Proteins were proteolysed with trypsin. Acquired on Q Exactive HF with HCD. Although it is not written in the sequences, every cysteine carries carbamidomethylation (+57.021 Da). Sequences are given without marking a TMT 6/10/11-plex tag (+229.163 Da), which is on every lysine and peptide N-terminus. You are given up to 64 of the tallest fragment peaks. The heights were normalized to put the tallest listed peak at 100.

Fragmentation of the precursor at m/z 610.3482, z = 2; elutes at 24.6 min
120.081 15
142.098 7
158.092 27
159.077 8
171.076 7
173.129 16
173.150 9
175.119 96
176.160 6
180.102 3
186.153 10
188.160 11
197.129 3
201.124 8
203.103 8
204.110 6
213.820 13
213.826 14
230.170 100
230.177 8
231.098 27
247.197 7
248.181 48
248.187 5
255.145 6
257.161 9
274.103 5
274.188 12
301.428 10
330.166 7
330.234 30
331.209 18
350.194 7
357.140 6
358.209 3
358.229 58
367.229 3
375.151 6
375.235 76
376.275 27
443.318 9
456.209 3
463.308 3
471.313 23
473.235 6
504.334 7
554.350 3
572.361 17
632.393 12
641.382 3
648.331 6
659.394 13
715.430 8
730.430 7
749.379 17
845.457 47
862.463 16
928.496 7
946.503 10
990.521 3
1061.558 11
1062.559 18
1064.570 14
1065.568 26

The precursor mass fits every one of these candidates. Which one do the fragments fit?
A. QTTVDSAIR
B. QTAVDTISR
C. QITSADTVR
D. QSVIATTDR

C, i.e. QITSADTVR. b and y ions matched to peaks: 4 for A, 5 for B, 13 for C and 3 for D.

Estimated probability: 99%
Explained peaks: 158.092 (y1-NH3+), 159.077 (int. SA), 173.129 (int. TV-CO), 175.119 (y1+), 201.124 (int. TV), 230.170 (tag ion), 257.161 (y2-NH3+), 274.103 (int. SAD), 274.188 (y2+), 330.234 (a1+), 358.209 (y3-NH3+), 358.229 (b1+), 375.151 (int. TSAD), 375.235 (y3+), 443.318 (a2+), 471.313 (b2+), 473.235 (y4-NH3+), 554.350 (b3-H2O+), 572.361 (b3+), 641.382 (b4-H2O+), 648.331 (y6+), 659.394 (b4+), 730.430 (b5+), 749.379 (y7+), 845.457 (b6+), 862.463 (y8+), 928.496 (b7-H2O+), 946.503 (b7+)